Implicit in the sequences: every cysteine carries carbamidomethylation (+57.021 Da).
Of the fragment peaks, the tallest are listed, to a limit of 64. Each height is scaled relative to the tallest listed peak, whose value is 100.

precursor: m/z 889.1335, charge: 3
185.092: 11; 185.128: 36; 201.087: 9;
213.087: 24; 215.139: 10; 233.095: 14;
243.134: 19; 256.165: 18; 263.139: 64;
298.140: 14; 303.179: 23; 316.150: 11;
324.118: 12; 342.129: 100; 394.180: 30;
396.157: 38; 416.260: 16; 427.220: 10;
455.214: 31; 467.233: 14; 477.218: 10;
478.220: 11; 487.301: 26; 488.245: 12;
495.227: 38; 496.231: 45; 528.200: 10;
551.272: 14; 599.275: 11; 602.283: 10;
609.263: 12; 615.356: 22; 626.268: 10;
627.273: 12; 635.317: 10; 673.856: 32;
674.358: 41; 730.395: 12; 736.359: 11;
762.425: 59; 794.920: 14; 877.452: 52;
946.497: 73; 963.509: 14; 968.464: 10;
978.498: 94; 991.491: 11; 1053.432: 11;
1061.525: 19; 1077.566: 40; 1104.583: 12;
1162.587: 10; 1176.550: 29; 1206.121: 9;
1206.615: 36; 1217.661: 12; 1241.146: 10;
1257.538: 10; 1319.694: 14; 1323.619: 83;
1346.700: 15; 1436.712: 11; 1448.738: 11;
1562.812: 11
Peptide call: LAAENQNLHLLELEVTDFQAIQR, probability 0.99
Modifications: none; Formula: C117H189N33O38; Monoisotopic mass: 2664.3871 Da; Precursor error: -3.2 ppm; Explained intensity: 41%; Backbone bonds with an ion: 15 of 22
What each peak is: {"b2": 185.128, "b3": 256.165, "VTD-H2O internal": 298.140, "y2": 303.179, "VTD internal": 316.150, "y3": 416.260, "y4": 487.301, "y5": 615.356, "b12^2+": 673.856, "b12^2+ 13C": 674.358, "b13^2+": 730.395, "y6": 762.425, "b14^2+": 794.920, "y7": 877.452, "y8": 978.498, "b9": 991.491, "y9": 1077.566, "b10": 1104.583, "y10": 1206.615, "b11": 1217.661, "y21^2+": 1241.146, "y11": 1319.694, "b12": 1346.700, "y12": 1448.738}

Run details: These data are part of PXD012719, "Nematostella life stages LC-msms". The sample comes from Nematostella vectensis. Eggs dejellied with cysteine; lysis in 8 M urea/ammonium bicarbonate, DTT/iodoacetamide, trypsin digestion, C18 StageTip desalting; nanoUHPLC 180-min gradient on 50 cm PepMap C18, Q Exactive Plus, data-dependent top-15 HCD. Peptides were generated by digestion with trypsin. For these spectra the fragmentation method was HCD.